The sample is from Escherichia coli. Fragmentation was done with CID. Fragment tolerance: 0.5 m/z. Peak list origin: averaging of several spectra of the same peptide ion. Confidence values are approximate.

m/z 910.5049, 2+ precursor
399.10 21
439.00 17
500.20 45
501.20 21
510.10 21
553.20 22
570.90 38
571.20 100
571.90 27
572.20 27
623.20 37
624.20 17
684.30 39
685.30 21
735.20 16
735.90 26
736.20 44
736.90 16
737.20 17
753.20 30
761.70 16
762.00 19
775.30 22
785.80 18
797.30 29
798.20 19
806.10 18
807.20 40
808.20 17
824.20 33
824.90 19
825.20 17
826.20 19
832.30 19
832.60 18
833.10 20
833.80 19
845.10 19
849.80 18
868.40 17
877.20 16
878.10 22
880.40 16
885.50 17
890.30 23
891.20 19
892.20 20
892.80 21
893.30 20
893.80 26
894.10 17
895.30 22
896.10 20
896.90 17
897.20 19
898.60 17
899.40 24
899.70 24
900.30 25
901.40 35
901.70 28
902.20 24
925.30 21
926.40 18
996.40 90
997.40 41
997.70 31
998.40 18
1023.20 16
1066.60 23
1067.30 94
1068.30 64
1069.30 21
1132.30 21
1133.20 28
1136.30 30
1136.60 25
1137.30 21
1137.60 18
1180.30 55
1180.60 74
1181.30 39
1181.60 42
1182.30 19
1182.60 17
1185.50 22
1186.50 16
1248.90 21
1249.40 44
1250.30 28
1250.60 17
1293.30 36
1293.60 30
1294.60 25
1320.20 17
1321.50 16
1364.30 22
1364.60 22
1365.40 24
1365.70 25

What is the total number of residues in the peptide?
19 amino acid residues.

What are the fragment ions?
| m/z | ion |
|---|---|
| 399.10 | y3 |
| 439.00 | b6-NH3 |
| 500.20 | y4 |
| 510.10 | b7-NH3 |
| 571.20 | y5 |
| 623.20 | b8-NH3 |
| 624.20 | b8-NH3 iso1 |
| 684.30 | y6 |
| 685.30 | y6 iso1 |
| 735.20 | b9-H2O |
| 753.20 | b9 |
| 797.30 | y7 |
| 798.20 | y7 iso1 |
| 824.20 | b10 |
| 877.20 | b11-H2O |
| 895.30 | b11 |
| 901.40 | prec-H2O++ |
| 925.30 | y8 |
| 996.40 | y9 |
| 997.40 | y9 iso1 |
| 1023.20 | b12 |
| 1067.30 | y10 |
| 1068.30 | y10 iso1 |
| 1136.30 | b13 |
| 1180.60 | y11 |
| 1249.40 | b14 |
| 1250.30 | b14 iso1 |
| 1293.30 | y12 |
| 1364.60 | y13 |
| 1365.40 | y13 iso1 |

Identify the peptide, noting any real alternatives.
AGAANAALLAAQILATHDK
Reliability: 0.99

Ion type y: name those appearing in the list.
y3, y4, y5, y6, y7, y8, y9, y10, y11, y12 and y13.

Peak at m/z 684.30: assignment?
The ion observed at m/z 684.30 is y6. It represents the last 6 residues (LATHDK), charge 1+.